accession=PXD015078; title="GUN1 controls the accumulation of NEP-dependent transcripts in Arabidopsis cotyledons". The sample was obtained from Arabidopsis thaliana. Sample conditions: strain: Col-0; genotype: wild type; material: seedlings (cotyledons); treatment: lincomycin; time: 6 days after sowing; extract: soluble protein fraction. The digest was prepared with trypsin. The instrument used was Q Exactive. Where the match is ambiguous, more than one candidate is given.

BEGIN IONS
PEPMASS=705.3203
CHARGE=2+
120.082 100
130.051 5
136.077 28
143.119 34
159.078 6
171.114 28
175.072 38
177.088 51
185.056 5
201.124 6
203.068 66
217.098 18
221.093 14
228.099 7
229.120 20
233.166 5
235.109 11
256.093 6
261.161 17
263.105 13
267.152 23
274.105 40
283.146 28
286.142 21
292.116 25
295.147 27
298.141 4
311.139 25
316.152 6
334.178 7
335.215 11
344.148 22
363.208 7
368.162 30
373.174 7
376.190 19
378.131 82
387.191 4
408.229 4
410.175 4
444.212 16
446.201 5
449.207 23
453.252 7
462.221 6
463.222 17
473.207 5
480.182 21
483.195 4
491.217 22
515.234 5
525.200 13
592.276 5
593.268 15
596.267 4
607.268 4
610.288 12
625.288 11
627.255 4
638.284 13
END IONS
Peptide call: FDDLFFYGIDSA (confidence 99%)
Mods: none; Formula: C68H88N12O21; Share of listed intensity explained: 88%; Bond coverage: 8 of 11; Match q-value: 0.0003; Order not shown by the fragments: F1-D2, G8-I9, S11-A12
Identified fragments: imm(F) (120.08), imm(Y) (136.08), int GI-CO (143.12), y2-H2O (159.08), int GI (171.11), int DS-CO (175.07), y2 (177.09), int DS-H2O (185.06), int DL-CO (201.12), int DS (203.07), int YG (221.09), int DL (229.12), int LF-CO (233.17), a2 (235.11), int LF (261.16), b2 (263.11), int FF-CO (267.15), y3-H2O (274.11), int FY-CO (283.15), int GID (286.14), y3 (292.12), int FF (295.15), int IDS-H2O (298.14), int FY (311.14), int IDS (316.15), int YGI (334.18), int DDL (344.15), int FYG (368.16), int GIDS (373.17), int DLF (376.19), b3 (378.13), y4-H2O (387.19), int LFF (408.23), y5-H2O (444.21), int YGID (449.21), y5 (462.22), a4 (463.22), b4-H2O (473.21), b4 (491.22), int FFYG (515.23), y6-H2O (607.27), a5 (610.29), y6 (625.29), b5 (638.28)